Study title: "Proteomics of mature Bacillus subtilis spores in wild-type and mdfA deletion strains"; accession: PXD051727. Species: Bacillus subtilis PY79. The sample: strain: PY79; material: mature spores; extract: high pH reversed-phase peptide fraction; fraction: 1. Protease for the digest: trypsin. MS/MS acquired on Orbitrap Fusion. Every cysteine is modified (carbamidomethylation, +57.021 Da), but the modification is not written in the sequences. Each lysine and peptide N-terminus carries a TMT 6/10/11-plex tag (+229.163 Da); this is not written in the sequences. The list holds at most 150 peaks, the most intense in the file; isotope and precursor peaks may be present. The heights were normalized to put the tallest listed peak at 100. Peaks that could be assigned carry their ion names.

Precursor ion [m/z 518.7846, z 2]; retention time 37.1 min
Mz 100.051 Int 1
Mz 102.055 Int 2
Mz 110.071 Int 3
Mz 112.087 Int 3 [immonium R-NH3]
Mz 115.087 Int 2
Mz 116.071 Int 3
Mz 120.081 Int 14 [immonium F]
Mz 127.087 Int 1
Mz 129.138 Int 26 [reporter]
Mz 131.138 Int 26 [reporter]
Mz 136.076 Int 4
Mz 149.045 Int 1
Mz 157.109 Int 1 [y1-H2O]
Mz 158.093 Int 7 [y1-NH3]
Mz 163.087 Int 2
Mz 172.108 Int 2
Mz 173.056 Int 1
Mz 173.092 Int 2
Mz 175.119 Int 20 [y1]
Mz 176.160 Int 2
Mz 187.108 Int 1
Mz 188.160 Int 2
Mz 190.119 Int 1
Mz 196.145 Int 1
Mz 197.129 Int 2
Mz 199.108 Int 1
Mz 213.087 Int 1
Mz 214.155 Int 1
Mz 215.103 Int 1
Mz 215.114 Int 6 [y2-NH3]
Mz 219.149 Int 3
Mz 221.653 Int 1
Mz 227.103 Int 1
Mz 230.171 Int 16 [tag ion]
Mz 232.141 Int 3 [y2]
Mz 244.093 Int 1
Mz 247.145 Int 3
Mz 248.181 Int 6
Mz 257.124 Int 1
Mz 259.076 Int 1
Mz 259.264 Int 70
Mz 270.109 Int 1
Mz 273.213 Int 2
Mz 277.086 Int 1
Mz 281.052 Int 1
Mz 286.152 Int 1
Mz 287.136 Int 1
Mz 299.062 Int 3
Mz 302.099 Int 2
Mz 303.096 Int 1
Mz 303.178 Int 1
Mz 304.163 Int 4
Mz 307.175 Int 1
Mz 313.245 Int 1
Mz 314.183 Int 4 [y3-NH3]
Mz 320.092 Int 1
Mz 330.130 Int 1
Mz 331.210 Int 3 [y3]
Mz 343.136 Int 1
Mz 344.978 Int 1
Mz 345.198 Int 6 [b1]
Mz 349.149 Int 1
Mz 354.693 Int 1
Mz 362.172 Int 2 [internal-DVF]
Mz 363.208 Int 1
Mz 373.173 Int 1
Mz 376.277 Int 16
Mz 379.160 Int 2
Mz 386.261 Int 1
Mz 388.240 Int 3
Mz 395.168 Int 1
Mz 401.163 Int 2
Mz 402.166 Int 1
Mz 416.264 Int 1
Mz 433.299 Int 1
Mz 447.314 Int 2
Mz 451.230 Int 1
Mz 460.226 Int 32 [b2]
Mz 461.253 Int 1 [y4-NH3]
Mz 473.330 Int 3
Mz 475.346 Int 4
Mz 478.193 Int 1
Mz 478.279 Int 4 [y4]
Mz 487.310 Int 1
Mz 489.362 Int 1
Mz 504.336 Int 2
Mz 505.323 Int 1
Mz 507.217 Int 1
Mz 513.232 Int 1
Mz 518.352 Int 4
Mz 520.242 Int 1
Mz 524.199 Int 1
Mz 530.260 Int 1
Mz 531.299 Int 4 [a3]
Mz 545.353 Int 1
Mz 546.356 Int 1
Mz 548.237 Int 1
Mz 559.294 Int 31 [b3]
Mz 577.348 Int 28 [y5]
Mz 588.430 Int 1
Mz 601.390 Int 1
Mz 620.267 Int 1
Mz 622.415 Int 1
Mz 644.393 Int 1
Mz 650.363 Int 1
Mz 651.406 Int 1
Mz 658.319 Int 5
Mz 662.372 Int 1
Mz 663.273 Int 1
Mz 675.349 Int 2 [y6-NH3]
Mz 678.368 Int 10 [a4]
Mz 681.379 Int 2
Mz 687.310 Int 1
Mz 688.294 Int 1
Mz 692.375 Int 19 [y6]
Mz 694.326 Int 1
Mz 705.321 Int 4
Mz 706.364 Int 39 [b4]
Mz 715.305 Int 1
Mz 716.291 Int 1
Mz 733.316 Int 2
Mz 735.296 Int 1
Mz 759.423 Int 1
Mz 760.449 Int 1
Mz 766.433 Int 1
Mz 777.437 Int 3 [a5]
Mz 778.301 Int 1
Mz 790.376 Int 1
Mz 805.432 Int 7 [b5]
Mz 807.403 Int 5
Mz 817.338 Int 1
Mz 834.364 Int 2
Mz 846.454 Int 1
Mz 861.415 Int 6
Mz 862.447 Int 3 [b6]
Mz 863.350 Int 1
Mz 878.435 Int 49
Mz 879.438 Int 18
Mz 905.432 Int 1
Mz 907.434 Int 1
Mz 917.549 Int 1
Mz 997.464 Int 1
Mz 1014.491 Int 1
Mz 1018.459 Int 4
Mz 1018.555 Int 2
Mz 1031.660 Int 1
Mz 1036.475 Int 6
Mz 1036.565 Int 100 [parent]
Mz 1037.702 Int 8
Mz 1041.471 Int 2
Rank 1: N[Deamidated]DVFVGR (0.99)
Formula: C43[13C]4H74N11[15N]O14
Precursor error: -0.5 ppm
Matched intensity: 55%
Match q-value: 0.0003
Order not fixed by the main ion series: none